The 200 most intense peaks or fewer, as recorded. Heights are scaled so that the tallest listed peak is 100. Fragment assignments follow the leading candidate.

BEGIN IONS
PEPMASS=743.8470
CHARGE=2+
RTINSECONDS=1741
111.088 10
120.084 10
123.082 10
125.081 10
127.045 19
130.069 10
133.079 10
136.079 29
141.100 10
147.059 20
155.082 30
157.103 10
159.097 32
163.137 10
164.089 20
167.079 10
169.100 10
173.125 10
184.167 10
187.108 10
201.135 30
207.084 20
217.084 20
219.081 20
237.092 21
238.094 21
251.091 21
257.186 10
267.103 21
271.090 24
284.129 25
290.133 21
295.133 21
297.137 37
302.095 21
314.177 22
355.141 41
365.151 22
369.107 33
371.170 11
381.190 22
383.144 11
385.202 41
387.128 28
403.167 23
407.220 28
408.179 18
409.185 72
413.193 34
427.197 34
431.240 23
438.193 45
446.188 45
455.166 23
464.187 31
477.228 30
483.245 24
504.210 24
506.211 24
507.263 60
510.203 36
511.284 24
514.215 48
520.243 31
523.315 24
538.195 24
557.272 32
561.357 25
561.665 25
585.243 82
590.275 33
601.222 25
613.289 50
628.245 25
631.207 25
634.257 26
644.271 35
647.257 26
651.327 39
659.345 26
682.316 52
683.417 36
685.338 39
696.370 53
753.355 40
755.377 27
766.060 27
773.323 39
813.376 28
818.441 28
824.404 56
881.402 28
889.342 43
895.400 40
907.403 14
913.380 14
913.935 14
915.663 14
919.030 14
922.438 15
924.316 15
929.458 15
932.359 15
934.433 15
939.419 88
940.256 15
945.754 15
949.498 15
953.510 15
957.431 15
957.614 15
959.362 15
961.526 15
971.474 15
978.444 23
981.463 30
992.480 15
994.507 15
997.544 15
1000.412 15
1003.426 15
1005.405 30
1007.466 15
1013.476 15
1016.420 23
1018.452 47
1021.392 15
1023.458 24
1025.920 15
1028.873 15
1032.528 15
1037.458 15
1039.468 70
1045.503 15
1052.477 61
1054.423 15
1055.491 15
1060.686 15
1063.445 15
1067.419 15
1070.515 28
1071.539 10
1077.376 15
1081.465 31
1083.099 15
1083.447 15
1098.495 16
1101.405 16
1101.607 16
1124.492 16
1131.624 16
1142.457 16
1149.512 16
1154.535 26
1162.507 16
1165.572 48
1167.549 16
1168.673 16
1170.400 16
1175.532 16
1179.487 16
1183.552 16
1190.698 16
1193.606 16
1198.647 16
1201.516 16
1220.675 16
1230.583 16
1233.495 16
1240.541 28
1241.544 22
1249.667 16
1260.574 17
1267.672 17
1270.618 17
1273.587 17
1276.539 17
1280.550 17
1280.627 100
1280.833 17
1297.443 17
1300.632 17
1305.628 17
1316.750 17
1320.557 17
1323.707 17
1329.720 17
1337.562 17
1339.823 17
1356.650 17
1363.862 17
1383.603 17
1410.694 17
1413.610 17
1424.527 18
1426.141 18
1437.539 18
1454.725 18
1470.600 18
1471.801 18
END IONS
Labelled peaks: 169.100 [b2], 207.084 [y2], 682.316 [b7], 753.355 [b8], 824.404 [b9], 939.419 [b10], 1013.476 [y10-H2O], 1165.572 [b12], 1280.627 [b13]
Peptide: APSEAEPAADLIDMG [secure, 98%]
Modified residues: none
Formula: C62H99N15O25S
Theoretical neutral mass: 1485.6657 Da
Matched intensity: 9%
Source protein: Target of Myb1 membrane trafficking protein (TOM1, O60784)
Neutral mass: 1485.679 Da

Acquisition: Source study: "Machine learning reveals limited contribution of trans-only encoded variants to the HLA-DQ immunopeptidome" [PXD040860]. Species sampled: Homo sapiens. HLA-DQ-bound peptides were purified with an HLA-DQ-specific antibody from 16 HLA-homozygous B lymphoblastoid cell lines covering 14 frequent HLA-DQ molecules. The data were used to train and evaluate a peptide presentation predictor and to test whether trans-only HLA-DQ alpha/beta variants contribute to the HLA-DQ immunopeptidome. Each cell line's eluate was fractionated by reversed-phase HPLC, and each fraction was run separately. Sample details: run type: fraction series; strain: IHW09023; material: HLA-homozygous B lymphoblastoid cells; medium: RPMI with 15% fetal bovine serum and sodium pyruvate; extract: HLA-DQ-bound peptides (SPVL3 antibody affinity eluate); fraction: RP-HPLC fraction 22. The analysis was done without digesting the sample with a protease. Data acquired on TripleTOF 5600.